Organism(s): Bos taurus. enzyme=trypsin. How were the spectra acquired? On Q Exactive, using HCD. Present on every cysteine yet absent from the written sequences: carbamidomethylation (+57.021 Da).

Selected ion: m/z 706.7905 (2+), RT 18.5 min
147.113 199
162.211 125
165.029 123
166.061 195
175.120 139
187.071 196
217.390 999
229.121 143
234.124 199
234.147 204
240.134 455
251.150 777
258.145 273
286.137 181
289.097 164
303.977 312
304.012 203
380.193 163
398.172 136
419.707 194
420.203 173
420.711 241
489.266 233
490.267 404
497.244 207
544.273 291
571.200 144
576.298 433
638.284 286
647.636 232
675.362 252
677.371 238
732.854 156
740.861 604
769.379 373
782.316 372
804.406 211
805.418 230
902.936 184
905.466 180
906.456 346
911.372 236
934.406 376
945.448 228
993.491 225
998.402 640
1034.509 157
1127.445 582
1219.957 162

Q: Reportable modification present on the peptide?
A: Yes. What should be reported: oxidation on M8.

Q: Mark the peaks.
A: 147.113: y1, 187.071: b2, 258.145: a3, 286.137: b3, 782.316: y6, 911.372: y7, 934.406: y8-64, 998.402: y8, 1127.445: y9

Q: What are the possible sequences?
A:
#1 EGVESEEM(ox)TEEK - 99%

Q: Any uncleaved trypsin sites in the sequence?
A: There are none.

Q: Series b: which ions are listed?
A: b2 and b3.

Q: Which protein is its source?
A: Ankyrin 3 (ANK3, A0AAA9TB66), residues 1751 to 1762.

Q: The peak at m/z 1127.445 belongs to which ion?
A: The peak at m/z 1127.445 comes from y9, that is, the last 9 residues (ESEEMTEEK), charge 1+.